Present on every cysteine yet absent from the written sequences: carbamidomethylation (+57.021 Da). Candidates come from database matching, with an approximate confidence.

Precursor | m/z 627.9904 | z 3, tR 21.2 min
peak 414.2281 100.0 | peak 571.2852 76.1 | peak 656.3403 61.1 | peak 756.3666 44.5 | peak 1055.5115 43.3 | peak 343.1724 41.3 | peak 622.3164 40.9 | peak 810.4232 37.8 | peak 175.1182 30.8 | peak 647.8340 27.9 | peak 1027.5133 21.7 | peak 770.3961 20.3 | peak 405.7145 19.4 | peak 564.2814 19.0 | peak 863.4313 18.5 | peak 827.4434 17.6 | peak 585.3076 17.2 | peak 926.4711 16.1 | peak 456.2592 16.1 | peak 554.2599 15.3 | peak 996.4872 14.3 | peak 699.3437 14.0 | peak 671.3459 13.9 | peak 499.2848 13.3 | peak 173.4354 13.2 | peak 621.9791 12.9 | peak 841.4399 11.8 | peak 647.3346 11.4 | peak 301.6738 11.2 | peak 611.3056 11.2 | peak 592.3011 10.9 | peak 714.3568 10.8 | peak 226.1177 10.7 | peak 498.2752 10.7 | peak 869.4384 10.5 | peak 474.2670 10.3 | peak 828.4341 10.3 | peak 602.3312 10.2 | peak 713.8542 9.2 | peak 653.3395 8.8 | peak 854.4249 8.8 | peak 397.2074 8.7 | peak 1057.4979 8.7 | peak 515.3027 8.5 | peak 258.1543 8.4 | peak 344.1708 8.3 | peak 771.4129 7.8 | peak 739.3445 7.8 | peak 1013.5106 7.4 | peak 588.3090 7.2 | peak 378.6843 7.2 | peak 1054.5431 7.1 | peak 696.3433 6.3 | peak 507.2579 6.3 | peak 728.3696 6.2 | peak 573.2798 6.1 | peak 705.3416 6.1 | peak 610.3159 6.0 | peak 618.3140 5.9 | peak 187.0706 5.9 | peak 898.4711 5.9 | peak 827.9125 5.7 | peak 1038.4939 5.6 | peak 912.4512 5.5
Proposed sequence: RADLN(deam)QGIGEPQSPSRR - 0.99
Modified residues: deamidation on N5 | Calculated monoisotopic mass: 1880.9453 Da | Precursor mass error: +2.2 ppm | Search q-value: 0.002 | From protein: EF-hand domain-containing protein D2 (Efhd2, Q9D8Y0) | Residues: 62-78 | Organism: Mus musculus | Observed mass: 1880.949 Da | Order taken from the database: P11-Q12, P14-R16
Assigned peaks:
y_1 175.1182
internal-AD 187.0706
internal-PQ 226.1177
y_4++ 258.1543
y_5++ 301.6738
b_3 343.1724
b_7++ 378.6843
internal-IGEP 397.2074
y_7-NH3++ 405.7145
y_7++ 414.2281
b_4 456.2592
y_4-NH3 498.2752
y_9++ 507.2579
y_4 515.3027
b_5-NH3 554.2599
b_5 571.2852
y_5-NH3 585.3076
y_11++ 592.3011
y_5 602.3312
precursor-H2O+++ 621.9791
precursor-NH3+++ 622.3164
y_12-H2O++ 647.3346
y_12-NH3++ 647.8340
internal-PQSPSR 653.3395
y_12++ 656.3403
a_6 671.3459
b_6 699.3437
y_13-NH3++ 705.3416
y_13++ 713.8542
y_13++ 13C 714.3568
a_7 728.3696
b_7-NH3 739.3445
b_7 756.3666
y_14++ 770.3961
y_7-NH3 810.4232
y_7 827.4434
y_15++ 827.9125
b_16++ 854.4249
y_16++ 863.4313
b_8 869.4384
a_9 898.4711
b_9 926.4711
y_9-NH3 996.4872
y_9 1013.5106
a_10 1027.5133
b_10-NH3 1038.4939
b_10 1055.5115

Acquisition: The sample was obtained from Mus musculus. Recorded for this sample: material: cerebral cortex; treatment: naive (no nerve injury); fraction: 5. The sample was digested using trypsin. Tandem mass spectra were obtained on Orbitrap Fusion by means of HCD fragmentation.